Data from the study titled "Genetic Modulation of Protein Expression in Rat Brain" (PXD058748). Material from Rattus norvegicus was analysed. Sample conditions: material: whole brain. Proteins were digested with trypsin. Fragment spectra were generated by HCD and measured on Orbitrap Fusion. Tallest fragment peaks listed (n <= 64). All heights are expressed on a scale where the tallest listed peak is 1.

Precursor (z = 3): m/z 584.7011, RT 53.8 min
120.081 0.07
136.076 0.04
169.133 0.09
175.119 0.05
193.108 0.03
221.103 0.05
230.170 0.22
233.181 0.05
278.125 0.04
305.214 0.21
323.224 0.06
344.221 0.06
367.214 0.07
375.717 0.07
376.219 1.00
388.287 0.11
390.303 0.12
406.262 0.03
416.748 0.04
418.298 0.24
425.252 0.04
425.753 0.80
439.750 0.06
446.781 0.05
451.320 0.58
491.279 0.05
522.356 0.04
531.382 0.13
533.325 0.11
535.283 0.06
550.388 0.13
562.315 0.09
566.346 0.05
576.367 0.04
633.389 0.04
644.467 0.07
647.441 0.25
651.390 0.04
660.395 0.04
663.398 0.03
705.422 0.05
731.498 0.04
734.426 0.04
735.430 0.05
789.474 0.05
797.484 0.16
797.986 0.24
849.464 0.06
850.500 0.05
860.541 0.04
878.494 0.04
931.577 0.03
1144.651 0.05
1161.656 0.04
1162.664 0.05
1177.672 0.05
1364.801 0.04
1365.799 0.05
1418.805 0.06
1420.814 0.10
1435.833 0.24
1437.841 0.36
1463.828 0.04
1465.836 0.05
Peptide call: [TMTpro]-ILLSEAVRDK[TMTpro], secure
Mass error: +0.7 ppm | Explained intensity: 23% | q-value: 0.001 | Order not fixed by the main ion series: V7-R8
Assigned peaks: y1 (451.320); b1 (418.298); cleaved tag (305.214); b2 (531.382); a1 (390.303); b3 (644.467); y3-NH3 (705.422); y5²⁺ (446.781); y2 (566.346); b4 (731.498); b9²⁺ (651.390); b5 (860.541); b6 (931.577)